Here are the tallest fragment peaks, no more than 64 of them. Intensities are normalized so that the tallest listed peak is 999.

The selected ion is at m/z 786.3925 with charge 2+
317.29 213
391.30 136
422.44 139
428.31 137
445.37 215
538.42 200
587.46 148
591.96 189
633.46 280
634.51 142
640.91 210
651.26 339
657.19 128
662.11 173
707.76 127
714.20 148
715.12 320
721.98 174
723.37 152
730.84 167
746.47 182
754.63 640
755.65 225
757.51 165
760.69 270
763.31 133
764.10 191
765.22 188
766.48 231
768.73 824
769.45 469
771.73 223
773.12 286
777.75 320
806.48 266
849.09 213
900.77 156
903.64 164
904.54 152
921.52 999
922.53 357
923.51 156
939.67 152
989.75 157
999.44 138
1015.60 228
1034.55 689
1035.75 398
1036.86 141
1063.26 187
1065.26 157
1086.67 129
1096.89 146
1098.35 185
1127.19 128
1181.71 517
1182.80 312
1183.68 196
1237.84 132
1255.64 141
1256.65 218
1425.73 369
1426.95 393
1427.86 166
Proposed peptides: {"GSFVM(ox)IDTM(ox)IQGIK": "secure"}
Molecular formula: C68H114N16O22S2
Calculated mass: 1570.7735 Da
Mass error: -1.9 ppm
Bond coverage: 8 of 13
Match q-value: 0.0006
From protein: DUF1385 domain-containing protein (BN1095_460017, A0A031WHU6)
Residues: 58-71
Organism: Clostridioides difficile
Measured neutral mass: 1570.770 Da
Order not shown by the fragments: G1-F3, T8-I10, G12-I13
Labelled peaks: y_3 = 317.29, y_4 = 445.37, y_7 = 806.48, y_8 = 921.52, y_9 = 1034.55, y_10 = 1181.71, y_11^2+ = 640.91, b_4 = 391.30, b_5 = 538.42, b_6 = 651.26, b_7 = 766.48, b_11 = 1255.64, b_13 = 1425.73, y_4-17 = 428.31, b_6-18 = 633.46, precursor-18^2+ = 777.75, b_6-18 iso1 = 634.51, y_8 iso1 = 922.53, y_9 iso1 = 1035.75, y_10 iso1 = 1182.80

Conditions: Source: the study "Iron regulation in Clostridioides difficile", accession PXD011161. Sampled organism(s): Clostridioides difficile 050-P50-2011. The sample: material: cells (cytoplasmic proteome); genotype: wild type; treatment: high iron; dose: 15 µM iron; time: exponential growth phase; medium: Clostridium difficile minimal medium (CDMM). Digestion protease: trypsin. The instrument was LTQ Orbitrap Elite, and the fragmentation method was CID. Expect fragment mass errors of up to 0.5 m/z.